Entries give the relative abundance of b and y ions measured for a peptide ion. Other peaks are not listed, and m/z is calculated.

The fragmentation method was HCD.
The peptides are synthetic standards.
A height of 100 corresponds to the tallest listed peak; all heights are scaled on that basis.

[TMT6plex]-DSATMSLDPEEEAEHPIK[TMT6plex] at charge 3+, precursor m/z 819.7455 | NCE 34
(293.710; 6) [y3²⁺]
(345.197; 6) [b1]
(362.239; 16) [y4²⁺]
(376.276; 23) [y1]
(426.761; 1) [y5²⁺]
(432.229; 3) [b2]
(462.279; 3) [y6²⁺]
(489.360; 11) [y2]
(503.266; 7) [b3]
(526.801; 2) [y7²⁺]
(586.413; 100) [y3]
(591.322; 5) [y8²⁺]
(604.314; 10) [b4]
(704.370; 28) [y10²⁺]
(723.471; 11) [y4]
(735.354; 10) [b5]
(761.883; 2) [y11²⁺]
(822.386; 11) [b6]
(852.514; 4) [y5]
(923.551; 4) [y6]
(927.461; 1) [y14²⁺]
(935.471; 10) [b7]
(936.412; 7) [b15²⁺]
(1050.497; 61) [b8]
(1181.636; 2) [y8]
(1276.593; 3) [b10]
(1405.635; 2) [b11]
(1407.732; 3) [y10]
(1534.678; 2) [b12]
(1605.715; 1) [b13]
(1734.758; 4) [b14]

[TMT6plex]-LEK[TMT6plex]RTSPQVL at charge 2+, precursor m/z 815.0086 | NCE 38
(231.170; 7) [y2]
(343.254; 18) [b1]
(456.282; 13) [y4]
(472.297; 32) [b2]
(543.855; 5) [b5²⁺]
(579.364; 56) [y8²⁺]
(587.371; 20) [b6²⁺]
(635.898; 8) [b7²⁺]
(643.885; 7) [y9²⁺]
(699.927; 100) [b8²⁺]
(749.461; 51) [b9²⁺]
(829.555; 6) [b3]
(1157.720; 22) [y8]
(1173.736; 3) [b6]
(1286.763; 12) [y9]

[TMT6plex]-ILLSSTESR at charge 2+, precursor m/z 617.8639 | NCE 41
(175.119; 80) [y1]
(262.151; 94) [y2]
(343.254; 100) [b1]
(391.194; 7) [y3]
(456.338; 87) [b2]
(492.241; 6) [y4]
(569.422; 54) [b3]
(579.273; 12) [y5]
(656.454; 36) [b4]
(666.305; 30) [y6]
(743.486; 20) [b5]
(779.389; 29) [y7]
(844.534; 9) [b6]
(892.473; 54) [y8]
(973.577; 10) [b7]

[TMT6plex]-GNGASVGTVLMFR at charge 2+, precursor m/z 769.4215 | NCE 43
(175.119; 100) [y1]
(287.192; 44) [b1]
(322.187; 21) [y2]
(401.235; 17) [b2]
(458.256; 43) [b3]
(529.293; 46) [b4]
(566.312; 16) [y4]
(616.325; 89) [b5]
(715.394; 36) [b6]
(772.415; 50) [b7]
(823.449; 19) [y7]
(873.463; 76) [b8]
(972.531; 46) [b9]
(1085.615; 24) [b10]

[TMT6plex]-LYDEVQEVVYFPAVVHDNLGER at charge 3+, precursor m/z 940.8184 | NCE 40
(175.119; 10) [y1]
(343.254; 11) [b1]
(361.183; 4) [y3]
(420.702; 8) [y7²⁺]
(470.236; 2) [y8²⁺]
(474.267; 5) [y4]
(506.318; 8) [b2]
(519.770; 2) [y9²⁺]
(555.289; 1) [y10²⁺]
(588.310; 41) [y5]
(603.815; 4) [y11²⁺]
(621.345; 34) [b3]
(677.349; 1) [y12²⁺]
(703.337; 13) [y6]
(750.387; 100) [b4]
(840.396; 22) [y7]
(849.456; 75) [b5]
(939.464; 16) [y8]
(977.514; 38) [b6]
(1038.533; 8) [y9]
(1106.557; 66) [b7]
(1109.570; 10) [y10]
(1205.625; 23) [b8]
(1206.623; 68) [y11]
(1304.694; 11) [b9]
(1353.691; 12) [y12]
(1467.757; 2) [b10]
(1516.754; 10) [y13]
(1615.823; 4) [y14]

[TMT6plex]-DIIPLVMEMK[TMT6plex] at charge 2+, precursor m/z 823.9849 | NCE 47
(345.197; 100) [b1]
(376.276; 8) [y1]
(458.281; 35) [b2]
(507.316; 7) [y2]
(571.365; 11) [b3]
(636.359; 3) [y3]
(668.418; 2) [b4]
(767.399; 3) [y4]
(781.502; 2) [b5]
(866.468; 1) [y5]
(1076.604; 2) [y7]

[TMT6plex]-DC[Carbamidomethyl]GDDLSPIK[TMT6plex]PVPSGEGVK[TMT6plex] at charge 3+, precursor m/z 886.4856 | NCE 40
(345.197; 24) [b1]
(376.276; 42) [y1]
(451.761; 3) [y7²⁺]
(475.344; 7) [y2]
(505.228; 8) [b2]
(532.366; 30) [y3]
(562.249; 4) [b3]
(661.408; 6) [y4]
(677.276; 31) [b4]
(718.430; 15) [y5]
(728.450; 9) [y10²⁺]
(780.411; 42) [b10²⁺]
(792.303; 82) [b5]
(805.462; 12) [y6]
(828.937; 6) [b11²⁺]
(833.519; 7) [y12²⁺]
(877.035; 2) [y13²⁺]
(878.471; 9) [b12²⁺]
(902.514; 100) [y7]
(905.387; 23) [b6]
(933.577; 1) [y14²⁺]
(992.419; 39) [b7]
(1001.583; 8) [y8]
(1089.472; 7) [b8]
(1092.056; 1) [b17²⁺]
(1098.636; 40) [y9]
(1202.556; 15) [b9]
(1455.894; 2) [y10]
(1559.814; 2) [b10]

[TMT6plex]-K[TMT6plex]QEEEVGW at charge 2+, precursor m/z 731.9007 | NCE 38
(205.097; 11) [y1]
(262.119; 14) [y2]
(487.290; 43) [b4²⁺]
(551.811; 100) [b5²⁺]
(587.428; 4) [b1]
(601.345; 15) [b6²⁺]
(629.856; 11) [b7²⁺]
(715.487; 2) [b2]
(844.529; 3) [b3]
(973.572; 4) [b4]
(1102.615; 7) [b5]

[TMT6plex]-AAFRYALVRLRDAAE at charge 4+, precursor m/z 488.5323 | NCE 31
(148.060; 50) [y1]
(219.098; 9) [y2]
(338.211; 34) [b4²⁺]
(372.244; 53) [b2]
(426.594; 34) [b9³⁺]
(455.261; 16) [b6²⁺]
(465.262; 6) [y8²⁺]
(478.272; 22) [y12³⁺]
(511.803; 16) [b7²⁺]
(519.313; 19) [b3]
(521.804; 22) [y9²⁺]
(554.665; 9) [b12³⁺]
(557.322; 53) [y10²⁺]
(602.023; 12) [b14³⁺]
(638.854; 100) [y11²⁺]
(674.347; 12) [y6]